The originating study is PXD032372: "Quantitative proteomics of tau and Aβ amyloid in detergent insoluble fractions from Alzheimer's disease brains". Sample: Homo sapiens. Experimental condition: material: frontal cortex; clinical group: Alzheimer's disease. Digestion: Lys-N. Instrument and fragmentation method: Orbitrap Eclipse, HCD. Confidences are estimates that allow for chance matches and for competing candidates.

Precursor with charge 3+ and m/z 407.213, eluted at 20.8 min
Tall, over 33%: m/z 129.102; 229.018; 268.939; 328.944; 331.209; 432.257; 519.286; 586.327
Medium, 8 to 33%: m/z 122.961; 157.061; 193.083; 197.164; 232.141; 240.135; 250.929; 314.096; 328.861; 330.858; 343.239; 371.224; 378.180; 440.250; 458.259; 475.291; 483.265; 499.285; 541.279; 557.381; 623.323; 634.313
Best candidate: KELSQDSTGRV - 99%
Elemental formula: C49H86N16O20; Calculated mass: 1218.6204 Da; Share of listed intensity explained: 38%; Protein: Spermine synthase (SMS, P52788); Organism: Homo sapiens; Residues whose order the peaks leave open: K1-L3, G9-V11
Assignments:
ion	m/z
b2-H2O	240.135
y3	331.209
a3	343.239
b3	371.224
y4	432.257
b4-H2O	440.250
b4	458.259
y5	519.286
b5	586.327
y6	634.313